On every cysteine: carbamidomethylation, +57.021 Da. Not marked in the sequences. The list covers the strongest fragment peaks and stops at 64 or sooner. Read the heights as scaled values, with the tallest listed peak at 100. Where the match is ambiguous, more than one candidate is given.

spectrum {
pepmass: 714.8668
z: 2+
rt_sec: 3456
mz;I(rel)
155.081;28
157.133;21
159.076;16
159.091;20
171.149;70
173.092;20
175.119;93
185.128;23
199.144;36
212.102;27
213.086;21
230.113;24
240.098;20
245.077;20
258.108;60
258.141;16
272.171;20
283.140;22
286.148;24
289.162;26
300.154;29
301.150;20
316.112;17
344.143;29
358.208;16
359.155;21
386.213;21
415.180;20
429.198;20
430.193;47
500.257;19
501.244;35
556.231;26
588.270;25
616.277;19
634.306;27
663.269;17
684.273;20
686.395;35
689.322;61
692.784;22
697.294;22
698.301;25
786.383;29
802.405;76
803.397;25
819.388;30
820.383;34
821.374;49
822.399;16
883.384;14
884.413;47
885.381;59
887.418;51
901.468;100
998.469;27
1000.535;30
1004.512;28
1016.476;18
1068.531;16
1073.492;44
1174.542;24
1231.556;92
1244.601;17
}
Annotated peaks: 175.119 y1, 272.171 y2, 386.213 y3, 501.244 y4, 588.270 y5, 689.322 y6, 802.405 y7, 901.468 y8, 1000.535 y9, 1244.601 y11, 185.128 b2, 300.154 b3, 429.198 b4, 157.133 a2, 316.112 internal ADE, 344.143 internal DEV, 415.180 internal ADEV
Proposed sequence: LADEVVLTSDNPR (99%)
Elemental formula: C60H101N17O23
Calculated mass: 1427.7256 Da
Precursor error: -4.6 ppm
Intensity explained: 31%
Bond coverage: 11 of 12
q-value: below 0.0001
Measured neutral mass: 1427.719 Da
Stretches of unproven order: L1-A2
Likely also present: VVGTGETGLDYYR, 2+, precursor 715.35. Ions: 199.144 b2, 887.418 y7, 1073.492 y9, 1174.542 y10, 1231.556 y11

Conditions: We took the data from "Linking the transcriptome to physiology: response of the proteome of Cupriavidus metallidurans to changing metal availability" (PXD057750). The specimen is from Cupriavidus metallidurans CH34. Experimental condition: medium: Tris-buffered mineral salt medium with sodium gluconate. The peptides result from digestion with trypsin. Which instrument and fragmentation? Orbitrap Exploris 480 and HCD.